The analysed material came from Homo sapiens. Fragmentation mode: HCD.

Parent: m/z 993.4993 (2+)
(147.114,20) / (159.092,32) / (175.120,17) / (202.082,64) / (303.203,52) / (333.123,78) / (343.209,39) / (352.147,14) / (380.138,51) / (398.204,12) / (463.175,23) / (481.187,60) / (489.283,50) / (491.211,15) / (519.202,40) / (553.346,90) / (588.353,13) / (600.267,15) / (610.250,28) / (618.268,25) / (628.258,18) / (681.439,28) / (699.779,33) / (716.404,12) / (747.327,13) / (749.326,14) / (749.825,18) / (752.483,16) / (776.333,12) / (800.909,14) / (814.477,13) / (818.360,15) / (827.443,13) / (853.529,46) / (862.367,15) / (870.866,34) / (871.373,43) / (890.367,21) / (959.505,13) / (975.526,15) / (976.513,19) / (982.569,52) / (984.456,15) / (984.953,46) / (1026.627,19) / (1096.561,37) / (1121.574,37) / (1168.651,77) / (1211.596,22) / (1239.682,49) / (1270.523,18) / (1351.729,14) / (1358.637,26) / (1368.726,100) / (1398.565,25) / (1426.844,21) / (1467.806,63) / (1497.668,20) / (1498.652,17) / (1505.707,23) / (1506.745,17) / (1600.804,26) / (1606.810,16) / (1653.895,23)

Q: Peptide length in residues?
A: It has 17 residues.

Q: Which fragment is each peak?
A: 159.092 immonium W | 175.120 y1 | 202.082 b2 | 333.123 b3 | 343.209 y3 | 491.211 a4 | 519.202 b4 | 553.346 y5 | 600.267 b5-H2O | 618.268 b5 | 681.439 y6 | 747.327 b6 | 752.483 y7 | 818.360 b7 | 827.443 y14^2+ | 853.529 y8 | 982.569 y9 | 1168.651 y10 | 1239.682 y11 | 1368.726 y12 | 1467.806 y13 | 1653.895 y14

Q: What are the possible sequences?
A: SNMWVEAWETAKPIPAR
Match confidence: firm
Other candidates: none in contention

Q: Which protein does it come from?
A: Rab3 GTPase-activating protein catalytic subunit (RAB3GAP1, Q15042), residues 733 to 749.

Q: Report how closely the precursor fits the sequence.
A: theoretical_mz=993.4987; error=+0.6 ppm.